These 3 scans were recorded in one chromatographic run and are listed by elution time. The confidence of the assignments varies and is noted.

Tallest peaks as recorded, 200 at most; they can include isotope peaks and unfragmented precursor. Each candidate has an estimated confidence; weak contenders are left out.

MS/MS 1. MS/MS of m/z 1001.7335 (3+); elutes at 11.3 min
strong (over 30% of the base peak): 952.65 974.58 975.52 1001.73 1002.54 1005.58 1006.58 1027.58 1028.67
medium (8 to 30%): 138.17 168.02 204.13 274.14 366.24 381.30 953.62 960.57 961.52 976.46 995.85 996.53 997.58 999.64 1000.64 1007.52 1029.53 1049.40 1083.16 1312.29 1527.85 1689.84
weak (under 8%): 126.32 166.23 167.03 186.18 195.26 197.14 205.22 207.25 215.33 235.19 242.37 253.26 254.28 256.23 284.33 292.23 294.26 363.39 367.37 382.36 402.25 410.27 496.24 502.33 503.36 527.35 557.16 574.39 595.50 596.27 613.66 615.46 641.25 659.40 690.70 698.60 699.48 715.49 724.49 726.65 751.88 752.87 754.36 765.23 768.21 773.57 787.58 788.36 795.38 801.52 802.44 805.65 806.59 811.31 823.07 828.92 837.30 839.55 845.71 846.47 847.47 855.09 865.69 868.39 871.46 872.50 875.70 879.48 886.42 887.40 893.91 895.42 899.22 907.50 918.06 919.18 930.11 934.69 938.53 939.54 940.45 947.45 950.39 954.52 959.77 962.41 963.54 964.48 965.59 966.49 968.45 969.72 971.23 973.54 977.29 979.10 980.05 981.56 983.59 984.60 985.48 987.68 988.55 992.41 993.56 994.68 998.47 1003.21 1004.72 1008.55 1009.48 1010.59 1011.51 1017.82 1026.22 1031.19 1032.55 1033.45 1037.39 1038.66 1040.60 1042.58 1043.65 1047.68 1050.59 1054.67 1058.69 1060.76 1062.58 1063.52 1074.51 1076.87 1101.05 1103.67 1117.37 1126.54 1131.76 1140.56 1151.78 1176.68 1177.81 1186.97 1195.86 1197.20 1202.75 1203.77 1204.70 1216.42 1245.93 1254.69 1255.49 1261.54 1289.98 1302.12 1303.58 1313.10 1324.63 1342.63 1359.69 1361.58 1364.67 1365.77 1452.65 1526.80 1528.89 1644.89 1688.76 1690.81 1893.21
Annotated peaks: none made
Proposed peptide: not identified
Observed mass: 3002.179 Da

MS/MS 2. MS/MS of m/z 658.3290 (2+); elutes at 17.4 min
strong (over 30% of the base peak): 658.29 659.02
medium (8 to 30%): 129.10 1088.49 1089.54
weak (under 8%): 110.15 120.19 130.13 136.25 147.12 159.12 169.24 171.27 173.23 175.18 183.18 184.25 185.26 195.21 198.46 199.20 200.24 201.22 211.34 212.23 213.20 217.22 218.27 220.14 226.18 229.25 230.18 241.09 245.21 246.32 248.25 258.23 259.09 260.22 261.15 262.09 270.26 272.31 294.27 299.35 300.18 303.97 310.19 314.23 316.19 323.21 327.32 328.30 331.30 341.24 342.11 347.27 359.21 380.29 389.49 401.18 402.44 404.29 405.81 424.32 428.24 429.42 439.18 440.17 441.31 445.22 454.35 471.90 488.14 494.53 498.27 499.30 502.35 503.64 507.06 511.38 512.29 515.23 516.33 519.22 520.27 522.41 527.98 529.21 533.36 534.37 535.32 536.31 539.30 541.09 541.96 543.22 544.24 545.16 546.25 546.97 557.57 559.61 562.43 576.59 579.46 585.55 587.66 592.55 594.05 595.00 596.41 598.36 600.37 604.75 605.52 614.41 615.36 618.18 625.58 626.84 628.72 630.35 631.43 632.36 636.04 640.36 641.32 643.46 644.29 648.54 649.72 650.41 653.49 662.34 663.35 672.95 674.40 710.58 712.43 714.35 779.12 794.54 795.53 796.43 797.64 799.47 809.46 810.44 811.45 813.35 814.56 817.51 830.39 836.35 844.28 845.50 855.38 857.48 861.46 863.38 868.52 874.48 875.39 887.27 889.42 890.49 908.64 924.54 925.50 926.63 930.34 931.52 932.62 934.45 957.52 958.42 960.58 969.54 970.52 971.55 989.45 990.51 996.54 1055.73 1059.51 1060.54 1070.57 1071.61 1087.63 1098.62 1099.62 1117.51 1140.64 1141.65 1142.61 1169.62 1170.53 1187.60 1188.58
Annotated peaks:
* 129.10 = y1-H2O+
* 136.25 = Y immonium
* 147.12 = y1+
* 218.27 = y2+
* 299.35 = a3+
* 310.19 = b3-NH3+
* 327.32 = b3+
* 347.27 = y3+
* 499.30 = b5+
* 598.36 = b6+
* 649.72 = parent-H2O++
* 799.47 = y7-H2O+
* 817.51 = y7+
* 969.54 = b9+
* 989.45 = y9+
* 990.51 = y9+ 13C
* 1088.49 = y10+
* 1089.54 = y10+ 13C
* 1098.62 = b10+
* 1099.62 = b10+ 13C
* 1169.62 = b11+
* 1187.60 = y11+
* 1188.58 = y11+ 13C
Proposed peptide: KVVGDVAYDEAK with a sodium ion in place of a proton (+21.982 Da); the site is not settled [fairly high, 90%]
Organism: Homo sapiens | Observed mass: 1314.643 Da

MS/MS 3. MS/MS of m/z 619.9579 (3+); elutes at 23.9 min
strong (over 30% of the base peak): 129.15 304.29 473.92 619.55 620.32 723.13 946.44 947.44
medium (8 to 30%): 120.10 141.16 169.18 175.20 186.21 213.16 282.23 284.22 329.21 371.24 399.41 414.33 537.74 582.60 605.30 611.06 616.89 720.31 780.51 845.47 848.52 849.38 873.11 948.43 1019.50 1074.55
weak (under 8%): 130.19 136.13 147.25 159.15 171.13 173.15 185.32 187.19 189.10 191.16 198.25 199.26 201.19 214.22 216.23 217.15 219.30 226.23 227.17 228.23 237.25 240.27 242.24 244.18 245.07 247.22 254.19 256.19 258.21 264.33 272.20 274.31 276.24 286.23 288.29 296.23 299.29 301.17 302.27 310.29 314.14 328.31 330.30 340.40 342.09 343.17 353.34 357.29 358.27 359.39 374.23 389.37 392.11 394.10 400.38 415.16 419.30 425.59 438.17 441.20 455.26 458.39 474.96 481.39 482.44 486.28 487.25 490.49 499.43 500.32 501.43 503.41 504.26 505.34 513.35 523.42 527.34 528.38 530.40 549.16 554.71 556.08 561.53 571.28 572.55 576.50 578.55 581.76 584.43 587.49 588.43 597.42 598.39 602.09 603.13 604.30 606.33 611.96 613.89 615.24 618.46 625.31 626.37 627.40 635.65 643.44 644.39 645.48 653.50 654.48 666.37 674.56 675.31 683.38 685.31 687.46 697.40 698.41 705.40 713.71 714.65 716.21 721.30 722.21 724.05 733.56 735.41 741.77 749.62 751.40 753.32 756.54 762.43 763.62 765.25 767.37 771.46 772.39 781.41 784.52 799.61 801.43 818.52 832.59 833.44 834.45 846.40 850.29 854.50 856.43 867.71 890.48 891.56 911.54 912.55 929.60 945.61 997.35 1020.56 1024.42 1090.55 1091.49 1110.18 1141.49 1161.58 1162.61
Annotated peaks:
* 159.15 = W immonium
* 175.20 = y1+
* 282.23 = b2-NH3+
* 299.29 = b2+
* 304.29 = y2+
* 414.33 = b3+
* 415.16 = b3+ 13C
* 473.92 = y7++
* 537.74 = y8++
* 582.60 = y14+++
* 605.30 = y4+
* 606.33 = y4+ 13C
* 616.89 = y10++
* 626.37 = b5+
* 697.40 = b6+
* 720.31 = y5+
* 721.30 = y5+ 13C
* 723.13 = y12++
* 780.51 = y13++
* 784.52 = b7+
* 849.38 = y6+
* 850.29 = y6+ 13C
* 873.11 = y14++
* 912.55 = b8+
* 946.44 = y7+
* 947.44 = y7+ 13C
* 1074.55 = y8+
* 1161.58 = y9+
* 1162.61 = y9+ 13C
Proposed peptide: IK(+57.02)DPDASKPEDWDER [medium, 75%] or another sequence or form [very low, 25%]
Observed mass: 1856.852 Da

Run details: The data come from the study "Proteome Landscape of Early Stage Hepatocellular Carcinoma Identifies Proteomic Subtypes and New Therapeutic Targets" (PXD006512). Sample source (organism): Homo sapiens. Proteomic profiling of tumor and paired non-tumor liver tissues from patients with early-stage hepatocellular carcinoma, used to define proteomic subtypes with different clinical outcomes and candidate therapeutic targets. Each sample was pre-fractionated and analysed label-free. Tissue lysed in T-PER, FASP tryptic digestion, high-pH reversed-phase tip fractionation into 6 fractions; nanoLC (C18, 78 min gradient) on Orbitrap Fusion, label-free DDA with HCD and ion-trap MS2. Cleavage enzyme: trypsin. Instrument: Orbitrap Fusion; fragmentation: HCD. Fragment m/z values are accurate only to about 0.5.